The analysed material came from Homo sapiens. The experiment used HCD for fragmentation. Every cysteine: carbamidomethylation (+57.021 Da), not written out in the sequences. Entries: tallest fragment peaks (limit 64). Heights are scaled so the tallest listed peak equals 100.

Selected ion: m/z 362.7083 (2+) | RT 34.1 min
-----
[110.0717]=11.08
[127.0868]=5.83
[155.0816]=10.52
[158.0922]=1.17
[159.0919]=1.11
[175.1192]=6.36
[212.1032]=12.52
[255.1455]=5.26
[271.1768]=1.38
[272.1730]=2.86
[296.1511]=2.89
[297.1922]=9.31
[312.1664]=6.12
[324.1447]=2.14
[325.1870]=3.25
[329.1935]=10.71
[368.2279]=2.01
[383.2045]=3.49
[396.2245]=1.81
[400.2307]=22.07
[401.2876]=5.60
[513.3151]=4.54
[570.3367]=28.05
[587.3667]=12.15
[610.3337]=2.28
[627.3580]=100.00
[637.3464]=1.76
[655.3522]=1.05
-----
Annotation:
a2	127.0868
b2	155.0816
y1-NH3	158.0922
y1	175.1192
b3	212.1032
y2-NH3	255.1455
y2	272.1730
a4	297.1922
y3-NH3	312.1664
b4	325.1870
y3	329.1935
a5	368.2279
y4-NH3	383.2045
b5	396.2245
y4	400.2307
y5	513.3151
y6	570.3367
y7-NH3	610.3337
y7	627.3580
Possible sequences:
1. PGGLAGPR (99%)
Molecular formula: C31H53N11O9; Calculated monoisotopic mass: 723.4028 Da; Precursor error: -1.0 ppm; Bond coverage: 7 of 7; Protein match: Myocyte-specific enhancer factor 2B (MEF2B, Q02080); Species: Homo sapiens; Stretches of unproven order: none